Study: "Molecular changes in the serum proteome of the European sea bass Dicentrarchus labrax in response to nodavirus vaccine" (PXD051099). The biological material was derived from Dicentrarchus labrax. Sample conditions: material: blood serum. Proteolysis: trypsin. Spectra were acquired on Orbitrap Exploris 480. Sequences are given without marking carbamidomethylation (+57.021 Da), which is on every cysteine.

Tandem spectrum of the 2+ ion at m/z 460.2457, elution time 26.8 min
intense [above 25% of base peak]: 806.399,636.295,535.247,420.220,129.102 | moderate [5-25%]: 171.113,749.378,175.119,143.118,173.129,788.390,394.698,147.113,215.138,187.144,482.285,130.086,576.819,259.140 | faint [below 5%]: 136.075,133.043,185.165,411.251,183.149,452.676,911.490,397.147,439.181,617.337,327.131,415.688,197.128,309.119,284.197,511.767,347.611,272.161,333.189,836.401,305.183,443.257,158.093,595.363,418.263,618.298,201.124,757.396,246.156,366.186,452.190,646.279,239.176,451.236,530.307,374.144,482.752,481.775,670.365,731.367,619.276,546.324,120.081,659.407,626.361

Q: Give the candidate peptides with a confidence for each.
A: IGLTDSSAR - very high, 99%

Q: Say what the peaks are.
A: 143.118 [a2], 158.093 [y1-NH3], 171.113 [b2], 175.119 [y1], 187.144 [internal LT-CO], 197.128 [internal LT-H2O], 215.138 [internal LT], 246.156 [y2], 272.161 [internal GLT], 284.197 [b3], 333.189 [y3], 366.186 [y7-H2O++], 394.698 [y8-H2O++], 420.220 [y4], 451.236 [parent-H2O++], 535.247 [y5], 636.295 [y6], 731.367 [y7-H2O], 749.378 [y7], 788.390 [y8-H2O], 806.399 [y8]
Probably mixed in: KVLQDHLQLSAK (3+, m/z 460.60): 147.113 [y1], 305.183 [y3], 418.263 [y4], 546.324 [y5], 659.407 [y6], 911.490 [y8]